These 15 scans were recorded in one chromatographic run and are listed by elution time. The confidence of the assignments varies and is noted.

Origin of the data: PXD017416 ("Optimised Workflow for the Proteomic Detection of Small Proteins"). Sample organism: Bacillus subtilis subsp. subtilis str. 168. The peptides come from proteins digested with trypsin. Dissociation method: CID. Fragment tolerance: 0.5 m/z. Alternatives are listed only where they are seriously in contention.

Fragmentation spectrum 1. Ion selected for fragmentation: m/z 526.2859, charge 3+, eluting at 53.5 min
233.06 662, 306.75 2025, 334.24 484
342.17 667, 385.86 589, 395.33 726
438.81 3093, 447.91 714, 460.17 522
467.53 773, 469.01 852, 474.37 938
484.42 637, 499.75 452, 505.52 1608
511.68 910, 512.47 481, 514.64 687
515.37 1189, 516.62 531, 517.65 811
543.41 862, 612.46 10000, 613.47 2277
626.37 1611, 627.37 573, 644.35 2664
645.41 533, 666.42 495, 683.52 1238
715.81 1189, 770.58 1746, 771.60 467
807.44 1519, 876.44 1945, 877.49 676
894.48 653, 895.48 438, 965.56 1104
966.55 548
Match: (+43.01)-ERDVTYSAPLRVK
Confidence: 0.80
Competing matches: nothing close
Interpreted peaks: 306.75 y5 2+; 342.17 y6 2+; 385.86 y7 2+; 395.33 b6-H2O 2+; 438.81 b7-H2O 2+; 447.91 b7 2+; 467.53 y8 2+; 469.01 y12 3+; 474.37 b8-H2O 2+; 515.37 y4; 517.65 y9 2+; 543.41 b4; 612.46 y5; 613.47 y5 isotope; 626.37 b5-H2O; 644.35 b5; 645.41 b5 isotope; 683.52 y6; 715.81 b12 2+; 770.58 y7; 771.60 y7 isotope; 807.44 b6; 876.44 b7-H2O; 877.49 b7-H2O isotope; 894.48 b7; 895.48 b7 isotope; 965.56 b8; 966.55 b8 isotope

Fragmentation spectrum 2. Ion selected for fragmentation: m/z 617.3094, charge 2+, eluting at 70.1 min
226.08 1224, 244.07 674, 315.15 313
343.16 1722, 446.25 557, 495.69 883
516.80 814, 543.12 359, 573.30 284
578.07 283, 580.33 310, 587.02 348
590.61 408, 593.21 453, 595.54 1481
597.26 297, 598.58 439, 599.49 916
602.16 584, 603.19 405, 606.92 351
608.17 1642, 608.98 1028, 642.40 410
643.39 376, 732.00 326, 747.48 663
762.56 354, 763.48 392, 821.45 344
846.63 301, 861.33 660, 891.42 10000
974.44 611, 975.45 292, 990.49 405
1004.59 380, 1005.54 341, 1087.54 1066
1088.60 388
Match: (+43.01)-TVVPSNPYDAK
Confidence: 0.40
Competing matches: nothing close
Interpreted peaks: 226.08 b2-H2O; 244.07 b2; 343.16 b3; 446.25 y8 2+; 495.69 y9 2+; 593.21 y5; 608.17 precursor-H2O 2+; 891.42 y8; 990.49 y9; 1087.54 b10; 1088.60 b10 isotope

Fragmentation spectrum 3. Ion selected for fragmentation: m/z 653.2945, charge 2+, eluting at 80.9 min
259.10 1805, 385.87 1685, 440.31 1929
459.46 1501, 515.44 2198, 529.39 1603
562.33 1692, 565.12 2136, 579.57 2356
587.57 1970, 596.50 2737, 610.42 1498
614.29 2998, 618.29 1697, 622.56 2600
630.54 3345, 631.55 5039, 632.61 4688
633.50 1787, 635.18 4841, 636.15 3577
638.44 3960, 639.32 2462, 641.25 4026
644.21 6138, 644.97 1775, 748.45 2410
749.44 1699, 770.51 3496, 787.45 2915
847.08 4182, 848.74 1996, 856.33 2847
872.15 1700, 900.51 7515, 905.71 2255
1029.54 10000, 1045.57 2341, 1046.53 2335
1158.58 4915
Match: (+43.01)-SRIEEELEEE
Confidence: 0.70
Competing matches: nothing close
Interpreted peaks: 259.10 a2 or y2-H2O; 515.44 b8 2+; 529.39 b4; 644.21 precursor-H2O 2+; 787.45 b6; 900.51 b7; 1029.54 b8; 1158.58 b9

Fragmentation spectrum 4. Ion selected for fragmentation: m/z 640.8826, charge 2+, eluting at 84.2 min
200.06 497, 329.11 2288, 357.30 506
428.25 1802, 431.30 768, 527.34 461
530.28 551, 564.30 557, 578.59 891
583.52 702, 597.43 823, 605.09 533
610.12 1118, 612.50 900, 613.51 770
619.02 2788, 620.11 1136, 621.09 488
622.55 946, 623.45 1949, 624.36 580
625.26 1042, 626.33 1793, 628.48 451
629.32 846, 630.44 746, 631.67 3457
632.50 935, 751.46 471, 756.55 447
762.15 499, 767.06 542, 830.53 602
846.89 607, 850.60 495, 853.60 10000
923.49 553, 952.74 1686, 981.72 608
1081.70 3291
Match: (+57.02)-AAEVPIIVAVNK
Confidence: 0.70
Competing matches: nothing close
Interpreted peaks: 200.06 b2; 329.11 b3; 428.25 b4; 431.30 y4; 530.28 y5; 626.33 y6-NH3; 631.67 precursor-H2O 2+; 751.46 b7; 756.55 y7; 850.60 b8; 853.60 y8; 952.74 y9; 1081.70 y10

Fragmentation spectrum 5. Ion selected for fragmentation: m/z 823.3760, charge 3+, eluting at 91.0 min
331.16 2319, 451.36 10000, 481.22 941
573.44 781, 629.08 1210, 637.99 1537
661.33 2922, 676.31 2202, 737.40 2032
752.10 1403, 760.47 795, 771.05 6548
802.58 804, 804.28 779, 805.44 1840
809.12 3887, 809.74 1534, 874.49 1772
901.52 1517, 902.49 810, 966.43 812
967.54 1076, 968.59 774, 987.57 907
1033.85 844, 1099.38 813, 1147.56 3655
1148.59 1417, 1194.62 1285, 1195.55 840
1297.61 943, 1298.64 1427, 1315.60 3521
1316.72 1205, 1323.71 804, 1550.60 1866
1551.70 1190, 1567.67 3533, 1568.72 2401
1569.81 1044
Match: (+43.01)-DIMEYRDLDEEDPKEIEASK
Confidence: 0.80
Competing matches: nothing close
Interpreted peaks: 451.36 y8 2+; 573.44 y10 2+; 629.08 y11-H2O 2+; 637.99 y11 2+; 676.31 y6; 752.10 y13 2+; 771.05 y19 3+; 804.28 y7; 809.12 y14 2+; 901.52 y8; 902.49 y8 isotope; 966.43 b7; 1033.85 y17 2+; 1099.38 y18 2+; 1194.62 b9; 1195.55 b9 isotope; 1323.71 b10; 1550.60 b12-NH3; 1551.70 b12-NH3 isotope; 1567.67 b12; 1568.72 b12 isotope

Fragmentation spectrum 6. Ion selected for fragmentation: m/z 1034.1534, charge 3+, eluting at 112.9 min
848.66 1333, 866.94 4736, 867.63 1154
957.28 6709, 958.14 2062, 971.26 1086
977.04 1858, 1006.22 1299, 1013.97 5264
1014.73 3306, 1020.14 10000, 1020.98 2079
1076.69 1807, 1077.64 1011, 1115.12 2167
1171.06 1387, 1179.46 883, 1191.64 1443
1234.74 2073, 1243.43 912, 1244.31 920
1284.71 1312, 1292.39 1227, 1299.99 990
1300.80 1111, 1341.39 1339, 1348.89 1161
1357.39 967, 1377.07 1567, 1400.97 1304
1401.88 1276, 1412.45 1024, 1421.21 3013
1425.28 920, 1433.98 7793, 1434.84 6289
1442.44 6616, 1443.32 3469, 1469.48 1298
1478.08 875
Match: (+43.01)-EQSDIQETVDVYRQYRDASEQLADAK
Confidence: 0.30
Competing matches: nothing close
Interpreted peaks: 866.94 y22 3+; 957.28 y16 2+; 977.04 y25 3+; 1179.46 y20 2+; 1243.43 y21 2+; 1299.99 y22 2+; 1357.39 y23 2+; 1400.97 y24 2+; 1442.44 b24 2+; 1478.08 b25 2+

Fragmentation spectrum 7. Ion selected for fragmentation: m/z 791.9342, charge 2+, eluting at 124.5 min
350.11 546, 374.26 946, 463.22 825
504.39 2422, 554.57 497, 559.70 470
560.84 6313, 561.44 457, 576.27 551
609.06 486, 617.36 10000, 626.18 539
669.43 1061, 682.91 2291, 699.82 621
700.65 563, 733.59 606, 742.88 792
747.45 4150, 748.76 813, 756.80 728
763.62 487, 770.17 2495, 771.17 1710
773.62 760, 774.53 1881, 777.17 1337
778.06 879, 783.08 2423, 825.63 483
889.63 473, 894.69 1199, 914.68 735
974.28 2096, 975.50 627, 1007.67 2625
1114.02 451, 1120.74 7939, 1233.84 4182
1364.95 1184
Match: (+57.02)-RLLNDPQLILMEA
Confidence: 0.65
Competing matches: nothing close
Interpreted peaks: 350.11 y3; 463.22 y4; 504.39 b8 2+; 554.57 b4; 560.84 b9 2+; 576.27 y5; 617.36 b10 2+; 669.43 b5; 682.91 b11 2+; 747.45 b12 2+; 783.08 precursor-H2O 2+; 894.69 b7; 914.68 y8; 1007.67 b8; 1120.74 b9; 1233.84 b10; 1364.95 b11

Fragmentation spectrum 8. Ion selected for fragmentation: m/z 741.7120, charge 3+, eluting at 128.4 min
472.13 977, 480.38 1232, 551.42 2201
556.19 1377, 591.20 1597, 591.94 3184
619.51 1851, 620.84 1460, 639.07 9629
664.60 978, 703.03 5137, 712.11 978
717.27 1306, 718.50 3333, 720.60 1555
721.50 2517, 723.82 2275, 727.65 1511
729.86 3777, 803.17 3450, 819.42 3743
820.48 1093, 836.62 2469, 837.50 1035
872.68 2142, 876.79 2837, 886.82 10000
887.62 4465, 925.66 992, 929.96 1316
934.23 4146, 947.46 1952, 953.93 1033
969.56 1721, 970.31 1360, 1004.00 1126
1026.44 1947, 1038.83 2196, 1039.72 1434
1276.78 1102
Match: (+43.01)-EIADFVTKPVDEDGIAYAVK
Confidence: 0.90
Competing matches: nothing close
Bonds covered: 14 of 19
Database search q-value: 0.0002
Source protein: Putative phosphatase YkrA (ykrA, Q45494)
Protein's organism: Bacillus subtilis
Interpreted peaks: 472.13 b4; 480.38 y4; 551.42 y5; 619.51 b5; 639.07 y12 2+; 664.60 y6; 703.03 y13 2+; 718.50 b6; 721.50 y7; 803.17 y15 2+; 819.42 b7; 820.48 b7 isotope; 836.62 y8; 837.50 y8 isotope; 872.68 b16 2+; 876.79 y16 2+; 934.23 y17 2+; 947.46 b8 or y9-H2O; 953.93 b17 2+; 969.56 y18 2+; 1026.44 y19 2+; 1276.78 y12

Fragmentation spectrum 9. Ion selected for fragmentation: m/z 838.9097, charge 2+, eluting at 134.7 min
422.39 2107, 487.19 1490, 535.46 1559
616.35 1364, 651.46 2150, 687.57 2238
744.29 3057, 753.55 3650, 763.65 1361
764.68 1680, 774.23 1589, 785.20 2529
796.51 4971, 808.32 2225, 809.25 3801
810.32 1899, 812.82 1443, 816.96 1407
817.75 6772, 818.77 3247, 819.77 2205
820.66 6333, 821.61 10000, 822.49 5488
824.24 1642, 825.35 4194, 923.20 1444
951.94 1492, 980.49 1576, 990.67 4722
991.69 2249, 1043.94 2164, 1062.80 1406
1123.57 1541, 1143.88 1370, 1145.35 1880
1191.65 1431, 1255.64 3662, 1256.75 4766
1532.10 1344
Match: (+43.01)-ENAEEAGLGDLIQFK
Confidence: 0.85
Competing matches: nothing close
Bonds covered: 8 of 14
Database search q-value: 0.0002
Source protein: Putative RNA methyltransferase YpsC (ypsC, P50840)
Protein's organism: Bacillus subtilis
Interpreted peaks: 422.39 y3; 487.19 b4; 535.46 y4; 616.35 b5; 651.46 y12-H2O 2+; 744.29 b7; 763.65 y6; 820.66 y7; 990.67 y9; 991.69 y9 isotope; 1255.64 b12

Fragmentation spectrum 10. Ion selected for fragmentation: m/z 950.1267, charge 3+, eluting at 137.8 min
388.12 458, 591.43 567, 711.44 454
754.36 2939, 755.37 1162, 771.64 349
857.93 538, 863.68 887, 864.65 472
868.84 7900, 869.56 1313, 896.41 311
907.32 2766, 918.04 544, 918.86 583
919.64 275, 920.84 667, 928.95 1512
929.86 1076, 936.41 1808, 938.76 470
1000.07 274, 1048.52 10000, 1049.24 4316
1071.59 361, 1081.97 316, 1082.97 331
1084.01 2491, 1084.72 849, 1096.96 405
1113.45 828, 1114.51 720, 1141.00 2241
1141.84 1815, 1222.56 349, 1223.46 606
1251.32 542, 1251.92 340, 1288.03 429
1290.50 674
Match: (+43.01)-SMSGYNAPYVPGWDTHGLPIETALTK
Confidence: 0.35
Competing matches: nothing close
Interpreted peaks: 754.36 b7; 755.37 b7 isotope; 868.84 y16 2+; 918.04 y17 2+; 1048.52 y19 2+; 1084.01 y20 2+; 1113.45 b10; 1114.51 b10 isotope; 1141.00 y21 2+

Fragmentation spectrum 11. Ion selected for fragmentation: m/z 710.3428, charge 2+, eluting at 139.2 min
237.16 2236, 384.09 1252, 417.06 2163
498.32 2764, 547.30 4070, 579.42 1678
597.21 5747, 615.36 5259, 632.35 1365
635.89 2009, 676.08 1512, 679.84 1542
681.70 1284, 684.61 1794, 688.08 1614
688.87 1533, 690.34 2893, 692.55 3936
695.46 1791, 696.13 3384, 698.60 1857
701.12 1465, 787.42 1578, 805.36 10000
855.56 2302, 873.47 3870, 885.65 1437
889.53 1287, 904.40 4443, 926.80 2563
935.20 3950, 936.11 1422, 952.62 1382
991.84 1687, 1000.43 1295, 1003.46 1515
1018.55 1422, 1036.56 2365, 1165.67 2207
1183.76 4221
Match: TTVDVVSK(+43.01)YFSM
Confidence: 0.90
Competing matches: nothing close
Bonds covered: 7 of 11
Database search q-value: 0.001
Source protein: Inosose isomerase (iolI, P42419)
Protein's organism: Bacillus subtilis
Interpreted peaks: 237.16 y2; 384.09 y3; 498.32 b5-H2O; 547.30 y4; 615.36 b6; 635.89 b11 2+; 787.42 y6-H2O; 805.36 y6; 855.56 b8-H2O; 873.47 b8; 904.40 y7; 1003.46 y8; 1018.55 b9-H2O; 1036.56 b9; 1165.67 b10-H2O; 1183.76 b10

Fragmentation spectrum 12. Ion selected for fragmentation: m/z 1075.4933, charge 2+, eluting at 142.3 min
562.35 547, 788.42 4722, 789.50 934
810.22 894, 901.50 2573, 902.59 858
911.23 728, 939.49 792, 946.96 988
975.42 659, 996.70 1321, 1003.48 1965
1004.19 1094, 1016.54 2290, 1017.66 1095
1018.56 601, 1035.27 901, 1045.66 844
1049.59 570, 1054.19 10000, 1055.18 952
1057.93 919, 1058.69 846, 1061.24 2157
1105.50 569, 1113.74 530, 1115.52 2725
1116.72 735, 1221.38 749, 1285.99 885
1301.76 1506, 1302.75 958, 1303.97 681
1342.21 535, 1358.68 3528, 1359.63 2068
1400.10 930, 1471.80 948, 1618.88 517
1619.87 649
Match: (+43.01)-TGAGSDFLGWVDLPEHYDK
Confidence: 0.80
Competing matches: nothing close
Interpreted peaks: 562.35 y4; 788.42 y6; 789.50 y6 isotope; 810.22 y13 2+; 901.50 y7; 902.59 y7 isotope; 911.23 y15 2+; 939.49 y16 2+; 1003.48 y18 2+; 1016.54 y8; 1017.66 y8 isotope; 1115.52 y9; 1116.72 y9 isotope; 1301.76 y10; 1302.75 y10 isotope; 1358.68 y11; 1359.63 y11 isotope; 1471.80 y12; 1618.88 y13; 1619.87 y13 isotope

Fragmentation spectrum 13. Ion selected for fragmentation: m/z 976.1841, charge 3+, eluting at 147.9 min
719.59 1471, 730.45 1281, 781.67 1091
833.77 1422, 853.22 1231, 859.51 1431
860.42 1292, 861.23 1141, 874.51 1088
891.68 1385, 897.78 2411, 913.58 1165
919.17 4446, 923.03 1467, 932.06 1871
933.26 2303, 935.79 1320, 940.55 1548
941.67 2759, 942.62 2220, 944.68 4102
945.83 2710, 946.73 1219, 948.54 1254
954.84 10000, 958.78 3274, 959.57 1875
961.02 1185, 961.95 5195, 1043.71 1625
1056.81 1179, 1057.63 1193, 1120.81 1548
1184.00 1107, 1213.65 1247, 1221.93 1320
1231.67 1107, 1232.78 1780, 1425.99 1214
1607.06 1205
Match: SKNETPDALLIASGSEVGLAIEAQAELAK picked at isotope +1
Confidence: 0.40
Competing matches: SKN(+0.98)ETPDALLIASGSEVGLAIEAQAELAK, probability 0.15
The extra dalton could be deamidation or an isotope peak.
Interpreted peaks (top candidate): 730.45 y7; 859.51 y8; 933.26 b19-H2O 2+; 1043.71 y10; 1184.00 y24 2+; 1213.65 y12

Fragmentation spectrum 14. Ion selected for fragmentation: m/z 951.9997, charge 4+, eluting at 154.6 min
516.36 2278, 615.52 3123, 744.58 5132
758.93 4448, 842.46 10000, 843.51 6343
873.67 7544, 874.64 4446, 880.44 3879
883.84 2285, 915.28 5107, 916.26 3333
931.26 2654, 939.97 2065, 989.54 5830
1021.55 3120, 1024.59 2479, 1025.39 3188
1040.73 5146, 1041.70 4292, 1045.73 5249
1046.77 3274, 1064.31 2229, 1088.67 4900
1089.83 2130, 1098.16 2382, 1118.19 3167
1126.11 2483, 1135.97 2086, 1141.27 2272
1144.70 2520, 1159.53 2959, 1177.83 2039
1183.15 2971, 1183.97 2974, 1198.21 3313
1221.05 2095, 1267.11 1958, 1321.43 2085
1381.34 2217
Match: (+43.01)-LNGGAMRVPTPNVSLVDLVAELNQEVTAEEVNAALK
Confidence: 0.25
Competing matches: nothing close
Interpreted peaks: 516.36 y5; 615.52 y6; 744.58 y7; 842.46 b8; 843.51 b8 isotope; 873.67 y8; 874.64 y8 isotope; 915.28 y17 2+; 939.97 b18 2+; 1024.59 b20 2+; 1040.73 b10; 1041.70 b10 isotope; 1045.73 y10; 1046.77 y10 isotope; 1141.27 y32 3+; 1144.70 y11; 1267.11 b24 2+

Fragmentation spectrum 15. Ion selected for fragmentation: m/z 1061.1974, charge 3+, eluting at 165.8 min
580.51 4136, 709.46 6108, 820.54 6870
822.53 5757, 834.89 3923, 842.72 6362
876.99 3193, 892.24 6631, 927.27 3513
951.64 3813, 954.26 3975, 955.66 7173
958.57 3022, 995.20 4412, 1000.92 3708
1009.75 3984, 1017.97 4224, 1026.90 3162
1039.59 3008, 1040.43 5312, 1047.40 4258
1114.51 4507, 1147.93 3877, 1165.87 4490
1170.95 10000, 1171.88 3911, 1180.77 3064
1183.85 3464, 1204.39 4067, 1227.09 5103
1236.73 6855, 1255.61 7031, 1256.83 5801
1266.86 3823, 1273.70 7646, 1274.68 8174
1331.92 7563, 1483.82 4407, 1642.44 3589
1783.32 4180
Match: (+43.01)-TFDPHVWFSIPLWIYAVDEIEAQFSK
Confidence: 0.30
Competing matches: nothing close
Interpreted peaks: 580.51 y5; 709.46 y6; 822.53 y7; 892.24 b14 2+; 951.64 y8; 1165.87 y10; 1180.77 b19 2+; 1236.73 y11; 1273.70 b10; 1483.82 b12